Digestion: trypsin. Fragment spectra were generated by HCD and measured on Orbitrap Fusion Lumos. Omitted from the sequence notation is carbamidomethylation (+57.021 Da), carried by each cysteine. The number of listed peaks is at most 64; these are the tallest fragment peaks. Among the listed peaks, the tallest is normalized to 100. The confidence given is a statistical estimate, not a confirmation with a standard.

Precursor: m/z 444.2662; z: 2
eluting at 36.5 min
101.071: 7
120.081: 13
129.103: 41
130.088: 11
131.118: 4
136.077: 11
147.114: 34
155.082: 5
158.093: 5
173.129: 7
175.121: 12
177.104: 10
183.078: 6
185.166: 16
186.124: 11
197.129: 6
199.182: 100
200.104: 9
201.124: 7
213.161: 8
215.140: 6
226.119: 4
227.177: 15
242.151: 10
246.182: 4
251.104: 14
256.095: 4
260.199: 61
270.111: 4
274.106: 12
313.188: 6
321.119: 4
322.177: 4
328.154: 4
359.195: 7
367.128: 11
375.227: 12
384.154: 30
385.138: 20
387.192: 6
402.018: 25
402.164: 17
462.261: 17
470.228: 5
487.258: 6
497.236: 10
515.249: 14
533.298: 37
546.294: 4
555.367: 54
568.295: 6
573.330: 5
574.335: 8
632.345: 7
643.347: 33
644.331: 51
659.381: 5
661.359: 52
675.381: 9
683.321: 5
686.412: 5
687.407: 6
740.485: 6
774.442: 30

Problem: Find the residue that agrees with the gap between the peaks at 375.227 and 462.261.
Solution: That is a gap of 87.034, so it matches serine (S) (residue mass 87.032).

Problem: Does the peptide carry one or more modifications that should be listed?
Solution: No, none to report.

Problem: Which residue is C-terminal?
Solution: Lysine, written K.

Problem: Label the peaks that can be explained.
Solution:
immonium Q	101.071
y1-H2O+	129.103
y1-NH3+	130.088
y1+	147.114
a2+	199.182
int(QA)	200.104
b2+	227.177
int(IQ)	242.151
int(ASD-H2O)	256.095
y2+	260.199
int(ASD)	274.106
int(IQA)	313.188
y6-H2O++	322.177
y3+	375.227
int(ASDI)	387.192
int(QASD)	402.164
y4+	462.261
y5+	533.298
y6-H2O+	643.347
y6-NH3+	644.331
y6+	661.359
y7+	774.442

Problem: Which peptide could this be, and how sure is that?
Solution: IIQASDIK
Certainty: very high

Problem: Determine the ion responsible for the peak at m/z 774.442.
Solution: The ion y7+ accounts for m/z 774.442: the last 7 residues (IQASDIK), charge 1+.

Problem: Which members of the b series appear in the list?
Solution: b2.

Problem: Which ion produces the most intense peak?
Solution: That peak, m/z 199.182, is a2+: the first 2 residues (II), charge 1+, minus CO.

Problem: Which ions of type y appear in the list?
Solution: y1, y2, y3, y4, y5, y6 and y7.